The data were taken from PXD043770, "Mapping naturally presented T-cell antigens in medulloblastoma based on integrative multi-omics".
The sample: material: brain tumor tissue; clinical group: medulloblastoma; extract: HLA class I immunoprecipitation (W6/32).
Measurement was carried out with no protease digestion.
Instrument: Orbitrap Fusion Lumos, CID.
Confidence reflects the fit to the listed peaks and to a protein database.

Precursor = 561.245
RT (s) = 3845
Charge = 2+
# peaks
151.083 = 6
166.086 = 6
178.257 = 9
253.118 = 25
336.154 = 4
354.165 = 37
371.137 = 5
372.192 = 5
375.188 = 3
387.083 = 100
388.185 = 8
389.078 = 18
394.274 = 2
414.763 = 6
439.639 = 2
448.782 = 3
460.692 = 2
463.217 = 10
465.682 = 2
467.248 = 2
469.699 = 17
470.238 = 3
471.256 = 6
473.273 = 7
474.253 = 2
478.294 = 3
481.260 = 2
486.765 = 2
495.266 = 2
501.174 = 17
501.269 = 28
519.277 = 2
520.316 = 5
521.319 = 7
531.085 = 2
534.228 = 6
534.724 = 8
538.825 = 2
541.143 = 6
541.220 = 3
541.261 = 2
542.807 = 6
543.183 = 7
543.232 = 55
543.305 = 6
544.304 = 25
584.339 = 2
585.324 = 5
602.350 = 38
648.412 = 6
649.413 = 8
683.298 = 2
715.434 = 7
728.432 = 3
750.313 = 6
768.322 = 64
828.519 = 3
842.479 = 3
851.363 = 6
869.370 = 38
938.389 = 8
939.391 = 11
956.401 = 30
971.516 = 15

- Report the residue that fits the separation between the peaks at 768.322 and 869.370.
  It works out to 101.048, which fits threonine (T) (residue mass 101.048).

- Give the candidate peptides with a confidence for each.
  QYDM[Oxidation]TLTSF (confidence 99%)

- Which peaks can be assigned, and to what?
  [(166.086, "y1"), (253.118, "y2"), (336.154, "y3-18"), (354.165, "y3"), (467.248, "y4"), (750.313, "b6-18"), (768.322, "b6"), (851.363, "b7-18"), (869.370, "b7"), (938.389, "b8-18"), (956.401, "b8")]
Apparently also in the isolation window: EYLIKVNEI/2 at m/z 560.82, with y3 375.188, y4 474.253, b4 519.277, y5 602.350, y6 715.434, y7 828.519